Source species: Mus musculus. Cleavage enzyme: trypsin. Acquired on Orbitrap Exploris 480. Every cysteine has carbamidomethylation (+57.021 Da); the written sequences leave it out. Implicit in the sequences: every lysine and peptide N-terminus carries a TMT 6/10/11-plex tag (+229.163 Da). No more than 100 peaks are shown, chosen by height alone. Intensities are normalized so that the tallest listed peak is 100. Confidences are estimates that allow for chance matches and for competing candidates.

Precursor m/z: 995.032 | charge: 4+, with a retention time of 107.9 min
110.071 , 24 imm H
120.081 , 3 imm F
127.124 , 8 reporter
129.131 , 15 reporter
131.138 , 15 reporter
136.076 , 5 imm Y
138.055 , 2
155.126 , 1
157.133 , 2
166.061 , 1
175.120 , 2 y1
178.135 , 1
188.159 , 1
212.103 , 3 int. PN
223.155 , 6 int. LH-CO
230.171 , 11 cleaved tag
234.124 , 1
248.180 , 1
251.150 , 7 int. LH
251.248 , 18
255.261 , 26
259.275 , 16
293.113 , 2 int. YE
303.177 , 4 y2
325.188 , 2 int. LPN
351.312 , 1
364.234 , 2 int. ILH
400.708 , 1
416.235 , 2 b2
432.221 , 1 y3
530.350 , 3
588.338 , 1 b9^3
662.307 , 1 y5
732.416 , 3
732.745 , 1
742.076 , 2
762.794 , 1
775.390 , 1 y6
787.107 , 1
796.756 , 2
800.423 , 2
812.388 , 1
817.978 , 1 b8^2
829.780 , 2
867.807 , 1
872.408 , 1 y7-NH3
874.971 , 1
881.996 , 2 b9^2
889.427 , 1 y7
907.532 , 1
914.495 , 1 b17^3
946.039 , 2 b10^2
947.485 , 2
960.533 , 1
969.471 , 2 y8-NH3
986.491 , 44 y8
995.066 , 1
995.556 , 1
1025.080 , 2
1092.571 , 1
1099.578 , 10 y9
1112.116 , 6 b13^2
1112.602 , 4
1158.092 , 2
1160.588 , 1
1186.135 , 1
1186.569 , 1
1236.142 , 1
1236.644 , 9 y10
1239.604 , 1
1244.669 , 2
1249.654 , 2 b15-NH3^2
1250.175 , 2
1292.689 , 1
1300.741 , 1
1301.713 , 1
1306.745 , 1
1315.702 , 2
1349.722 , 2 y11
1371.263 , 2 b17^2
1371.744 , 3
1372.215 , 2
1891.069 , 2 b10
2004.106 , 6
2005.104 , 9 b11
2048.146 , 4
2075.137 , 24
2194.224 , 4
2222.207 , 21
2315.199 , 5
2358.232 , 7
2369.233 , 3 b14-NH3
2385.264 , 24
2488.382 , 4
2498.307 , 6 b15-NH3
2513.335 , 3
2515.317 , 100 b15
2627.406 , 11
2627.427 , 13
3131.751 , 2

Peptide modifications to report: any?
No, none to report.

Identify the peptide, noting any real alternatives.
  ADNKFNKEQQNAFYEILHLPNLTEEQR, very high

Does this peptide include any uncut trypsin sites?
Cleavage did not occur after K4 and K7; the total is 2.